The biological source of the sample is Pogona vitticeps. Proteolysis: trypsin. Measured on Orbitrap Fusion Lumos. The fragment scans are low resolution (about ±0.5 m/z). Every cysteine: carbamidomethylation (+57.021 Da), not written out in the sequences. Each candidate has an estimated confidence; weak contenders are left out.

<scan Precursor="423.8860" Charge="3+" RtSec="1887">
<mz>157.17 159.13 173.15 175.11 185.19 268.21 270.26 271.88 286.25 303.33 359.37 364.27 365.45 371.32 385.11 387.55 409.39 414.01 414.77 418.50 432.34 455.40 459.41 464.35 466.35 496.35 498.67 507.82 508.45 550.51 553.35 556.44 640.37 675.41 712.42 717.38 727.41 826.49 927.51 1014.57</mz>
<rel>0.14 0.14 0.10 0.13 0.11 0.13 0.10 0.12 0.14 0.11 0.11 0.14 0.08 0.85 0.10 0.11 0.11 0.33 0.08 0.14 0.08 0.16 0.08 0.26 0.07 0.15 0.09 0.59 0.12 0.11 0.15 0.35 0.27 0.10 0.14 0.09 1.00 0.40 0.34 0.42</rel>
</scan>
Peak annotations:
y1 175.11
y2 303.33
y3 466.35
y4 553.35
y5 640.37
y6 727.41
y6^2+ 364.27
y7 826.49
y7^2+ 414.01
y8 927.51
y8^2+ 464.35
y9 1014.57
y9^2+ 507.82
y10^2+ 556.44
y10^3+ 371.32
b2 159.13
b8 717.38
b8^2+ 359.37
y1-H2O 157.17
y2-NH3 286.25
y8-H2O^2+ 455.40
Putative peptide: SAPSTVSSSYKR
Estimated confidence: 99%
Mods: none
Monoisotopic mass: 1268.6361 Da
Bond coverage: 10 of 11
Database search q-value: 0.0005
Organism: Pogona vitticeps
Order not shown by the fragments: S1-A2